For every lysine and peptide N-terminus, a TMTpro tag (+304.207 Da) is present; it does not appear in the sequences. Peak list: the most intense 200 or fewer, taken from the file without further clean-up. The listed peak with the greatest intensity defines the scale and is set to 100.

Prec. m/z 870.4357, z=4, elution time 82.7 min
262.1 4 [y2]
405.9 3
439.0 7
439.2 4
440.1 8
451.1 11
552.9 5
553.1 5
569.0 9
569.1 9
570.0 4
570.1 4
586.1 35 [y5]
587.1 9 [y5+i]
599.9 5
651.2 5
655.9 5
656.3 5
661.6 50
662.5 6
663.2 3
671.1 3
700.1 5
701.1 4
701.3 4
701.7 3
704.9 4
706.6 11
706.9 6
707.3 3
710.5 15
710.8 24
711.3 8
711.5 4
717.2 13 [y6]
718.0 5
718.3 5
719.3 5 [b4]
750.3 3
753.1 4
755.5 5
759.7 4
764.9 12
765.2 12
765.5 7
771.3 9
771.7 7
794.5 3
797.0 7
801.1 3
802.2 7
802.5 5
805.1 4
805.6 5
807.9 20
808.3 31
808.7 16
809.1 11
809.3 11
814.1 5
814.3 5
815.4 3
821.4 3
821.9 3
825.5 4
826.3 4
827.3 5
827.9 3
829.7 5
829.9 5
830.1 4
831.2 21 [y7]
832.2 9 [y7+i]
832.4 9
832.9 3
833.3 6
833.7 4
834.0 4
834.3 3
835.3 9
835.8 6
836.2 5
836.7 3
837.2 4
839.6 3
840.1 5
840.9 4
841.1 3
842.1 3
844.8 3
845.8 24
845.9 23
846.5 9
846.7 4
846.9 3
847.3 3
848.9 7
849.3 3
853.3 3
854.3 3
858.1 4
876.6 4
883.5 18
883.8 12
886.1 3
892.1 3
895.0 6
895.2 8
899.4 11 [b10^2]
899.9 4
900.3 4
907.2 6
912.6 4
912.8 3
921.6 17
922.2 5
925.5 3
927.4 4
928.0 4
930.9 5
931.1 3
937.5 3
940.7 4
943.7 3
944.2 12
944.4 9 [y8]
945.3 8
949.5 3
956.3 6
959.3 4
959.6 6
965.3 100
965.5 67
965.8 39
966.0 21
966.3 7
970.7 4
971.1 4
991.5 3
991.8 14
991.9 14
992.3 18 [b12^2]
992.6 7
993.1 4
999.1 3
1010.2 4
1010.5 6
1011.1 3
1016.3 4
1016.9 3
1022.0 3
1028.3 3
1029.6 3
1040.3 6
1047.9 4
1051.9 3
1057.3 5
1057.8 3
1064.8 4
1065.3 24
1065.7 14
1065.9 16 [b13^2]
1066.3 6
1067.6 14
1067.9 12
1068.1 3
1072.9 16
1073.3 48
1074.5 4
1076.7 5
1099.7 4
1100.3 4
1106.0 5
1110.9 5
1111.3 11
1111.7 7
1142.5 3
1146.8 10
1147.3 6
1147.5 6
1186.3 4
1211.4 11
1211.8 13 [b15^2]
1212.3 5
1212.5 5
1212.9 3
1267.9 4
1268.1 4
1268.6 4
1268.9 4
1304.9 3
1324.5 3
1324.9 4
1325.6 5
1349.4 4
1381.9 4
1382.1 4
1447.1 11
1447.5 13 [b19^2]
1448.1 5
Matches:
* ADNNFNKEQQNAFYEILNMPNLNE: 0.90
Mods: only the fixed ones | Formula: C140[13C]14H234N36[15N]4O49S | Precursor mass error: +0.5 ppm | Backbone bonds with an ion: 10 of 23 | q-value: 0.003 | Protein's organism: Staphylococcus aureus | Precursor neutral mass: 3477.714 Da | Peptide ends: one end was not made by the enzyme | Order taken from the database: A1-N4, F5-Q10, N11-A12, Y14-E15, P20-L22, N23-E24

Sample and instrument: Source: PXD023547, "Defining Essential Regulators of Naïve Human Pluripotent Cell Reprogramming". The sample analysed here came from Homo sapiens. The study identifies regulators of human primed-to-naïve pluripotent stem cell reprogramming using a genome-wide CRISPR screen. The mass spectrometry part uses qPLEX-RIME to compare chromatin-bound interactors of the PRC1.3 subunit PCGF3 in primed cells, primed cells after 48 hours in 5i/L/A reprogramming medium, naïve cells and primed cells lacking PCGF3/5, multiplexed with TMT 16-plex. Recorded for this sample: material: pluripotent stem cell chromatin; extract: anti-PCGF3+5 chromatin immunoprecipitation (RIME). Digestion: trypsin. Peptides were fragmented with CID and the spectra were recorded on Orbitrap Fusion Lumos. Fragment tolerance: 0.5 m/z.